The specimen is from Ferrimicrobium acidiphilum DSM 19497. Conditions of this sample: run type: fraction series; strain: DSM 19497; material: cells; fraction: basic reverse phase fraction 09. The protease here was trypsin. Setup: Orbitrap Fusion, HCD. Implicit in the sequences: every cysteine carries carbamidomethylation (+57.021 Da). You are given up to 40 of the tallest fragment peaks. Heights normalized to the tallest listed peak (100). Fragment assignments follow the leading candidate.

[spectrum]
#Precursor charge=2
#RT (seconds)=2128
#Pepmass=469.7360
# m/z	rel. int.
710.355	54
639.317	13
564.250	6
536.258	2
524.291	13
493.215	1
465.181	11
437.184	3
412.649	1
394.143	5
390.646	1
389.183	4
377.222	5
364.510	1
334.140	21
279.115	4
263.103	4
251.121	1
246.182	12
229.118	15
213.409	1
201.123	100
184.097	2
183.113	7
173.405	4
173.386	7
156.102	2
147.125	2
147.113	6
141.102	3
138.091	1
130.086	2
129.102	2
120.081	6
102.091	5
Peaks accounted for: 147.113 y1 +K, 246.182 y2 +V, 377.222 y3 +M, 524.291 y4 +F, 639.317 y5 +D, 710.355 y6 +A, 229.118 b2 +DL, 129.102 y1-H2O, 130.086 y1-NH3, 201.123 a2, 251.121 int(FM-CO), 263.103 int(DF), 279.115 int(FM), 334.140 int(ADF), 394.143 int(DFM), 465.181 int(ADFM), 493.215 int(DFMV), 120.081 Imm-F
Assignment: DLADFMVK
Confidence in the match: 99%
Modified residues: none | Error: -0.5 ppm | Cleavages seen: 6 of 7 | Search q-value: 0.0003 | Protein: Cystathionine gamma-synthase (metB, A0A0D8FVL0) | Measured neutral mass: 937.457 Da | Order taken from the database: D1-L2